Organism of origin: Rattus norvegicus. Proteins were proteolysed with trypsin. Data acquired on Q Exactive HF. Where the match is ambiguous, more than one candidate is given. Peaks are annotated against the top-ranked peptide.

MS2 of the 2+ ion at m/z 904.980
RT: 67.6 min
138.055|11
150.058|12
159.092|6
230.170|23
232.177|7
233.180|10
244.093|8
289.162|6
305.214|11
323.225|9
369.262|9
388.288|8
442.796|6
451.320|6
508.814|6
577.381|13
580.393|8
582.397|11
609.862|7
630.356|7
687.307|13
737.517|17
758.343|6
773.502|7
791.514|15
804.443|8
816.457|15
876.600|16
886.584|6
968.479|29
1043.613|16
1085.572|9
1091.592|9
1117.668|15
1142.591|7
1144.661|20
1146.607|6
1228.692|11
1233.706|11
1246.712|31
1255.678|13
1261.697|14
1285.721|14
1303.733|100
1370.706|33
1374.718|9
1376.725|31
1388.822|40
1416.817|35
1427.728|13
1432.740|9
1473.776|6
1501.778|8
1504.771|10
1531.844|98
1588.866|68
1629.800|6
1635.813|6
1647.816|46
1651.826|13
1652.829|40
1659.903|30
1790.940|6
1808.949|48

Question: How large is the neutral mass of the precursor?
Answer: Neutral mass: 1807.945 Da; formula: (m/z − 1.00728) × 2.

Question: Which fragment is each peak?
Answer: 150.058 (y1); 244.093 (int. DGA); 305.214 (cleaved tag); 737.517 (b1); 1228.692 (b5-H2O); 1246.712 (b5); 1285.721 (b6-H2O); 1303.733 (b6); 1388.822 (a7); 1416.817 (b7); 1531.844 (b8); 1588.866 (b9); 1659.903 (b10); 1808.949 (precursor)

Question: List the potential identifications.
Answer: [+304.2071]-K[+304.2071]FC[+57.0215]TTGIDGAM
Estimated probability: 0.99
Alternatives: none close